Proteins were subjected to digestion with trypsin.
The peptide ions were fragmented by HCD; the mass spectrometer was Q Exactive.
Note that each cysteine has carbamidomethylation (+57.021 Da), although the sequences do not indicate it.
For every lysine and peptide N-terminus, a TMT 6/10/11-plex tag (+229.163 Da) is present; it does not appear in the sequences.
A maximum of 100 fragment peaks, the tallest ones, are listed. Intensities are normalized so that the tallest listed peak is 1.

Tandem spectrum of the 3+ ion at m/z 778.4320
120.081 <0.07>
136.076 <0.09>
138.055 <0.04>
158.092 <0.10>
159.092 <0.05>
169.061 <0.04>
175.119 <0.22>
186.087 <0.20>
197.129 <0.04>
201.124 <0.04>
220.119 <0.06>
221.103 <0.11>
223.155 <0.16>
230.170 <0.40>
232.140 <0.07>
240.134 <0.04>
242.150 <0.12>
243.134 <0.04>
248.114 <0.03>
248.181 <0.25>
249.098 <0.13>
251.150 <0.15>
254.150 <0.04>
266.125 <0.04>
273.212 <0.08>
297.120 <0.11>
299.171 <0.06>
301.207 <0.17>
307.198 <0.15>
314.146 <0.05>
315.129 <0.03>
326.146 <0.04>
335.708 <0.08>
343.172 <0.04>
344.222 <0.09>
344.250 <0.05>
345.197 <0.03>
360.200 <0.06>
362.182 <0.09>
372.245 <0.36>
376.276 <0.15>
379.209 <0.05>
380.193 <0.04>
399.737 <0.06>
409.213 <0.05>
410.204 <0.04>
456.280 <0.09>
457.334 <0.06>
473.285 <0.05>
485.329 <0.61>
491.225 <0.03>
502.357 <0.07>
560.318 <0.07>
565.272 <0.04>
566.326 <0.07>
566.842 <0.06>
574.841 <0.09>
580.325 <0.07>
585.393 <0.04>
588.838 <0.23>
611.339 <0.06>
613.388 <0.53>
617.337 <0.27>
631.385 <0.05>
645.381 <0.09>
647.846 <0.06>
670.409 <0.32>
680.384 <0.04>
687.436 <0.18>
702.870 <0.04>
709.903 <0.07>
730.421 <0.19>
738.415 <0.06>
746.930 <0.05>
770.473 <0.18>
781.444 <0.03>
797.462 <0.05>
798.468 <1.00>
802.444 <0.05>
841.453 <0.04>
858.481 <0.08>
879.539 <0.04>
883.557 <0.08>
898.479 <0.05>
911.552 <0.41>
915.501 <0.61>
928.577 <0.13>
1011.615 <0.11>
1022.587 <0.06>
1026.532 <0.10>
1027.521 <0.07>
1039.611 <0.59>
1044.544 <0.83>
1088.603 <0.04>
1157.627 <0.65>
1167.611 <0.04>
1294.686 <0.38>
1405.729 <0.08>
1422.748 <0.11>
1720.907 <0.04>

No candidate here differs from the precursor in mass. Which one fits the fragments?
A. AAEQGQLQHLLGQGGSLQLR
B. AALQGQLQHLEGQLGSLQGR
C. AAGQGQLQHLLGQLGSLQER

Result: B, AALQGQLQHLEGQLGSLQGR.

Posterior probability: 99%
Ions assigned:
- y(1)-17, 158.092
- y(1), 175.119
- internal QG, 186.087
- internal SL, 201.124
- internal HL-28, 223.155
- cleaved tag, 230.170
- y(2), 232.140
- internal LQ, 242.150
- internal LE, 243.134
- internal HL, 251.150
- internal QH, 266.125
- a(1), 273.212
- internal EGQ-18, 297.120
- internal LQG, 299.171
- b(1), 301.207
- internal QGQ, 314.146
- internal EGQ, 315.129
- y(3)-17, 343.172
- a(2), 344.250
- y(3), 360.200
- internal HLE-18, 362.182
- b(2), 372.245
- internal LQH, 379.209
- internal HLE, 380.193
- a(3), 457.334
- y(4), 473.285
- b(3), 485.329
- y(5), 560.318
- b(9)-17(2+), 580.325
- a(4), 585.393
- b(9)(2+), 588.838
- b(4), 613.388
- y(6), 617.337
- b(10)(2+), 645.381
- y(12)(2+), 647.846
- b(5), 670.409
- y(13)-18(2+), 702.870
- b(11)(2+), 709.903
- y(7), 730.421
- b(12)(2+), 738.415
- a(6), 770.473
- b(6)-17, 781.444
- b(6), 798.468
- b(13)(2+), 802.444
- y(8)-17, 841.453
- y(8), 858.481
- a(7), 883.557
- y(9)-17, 898.479
- b(7), 911.552
- y(9), 915.501
- a(8), 1011.615
- b(8)-17, 1022.587
- y(10)-18, 1026.532
- y(10)-17, 1027.521
- b(8), 1039.611
- y(10), 1044.544
- y(11), 1157.627
- y(12), 1294.686
- y(13)-17, 1405.729
- y(13), 1422.748
- y(16), 1720.907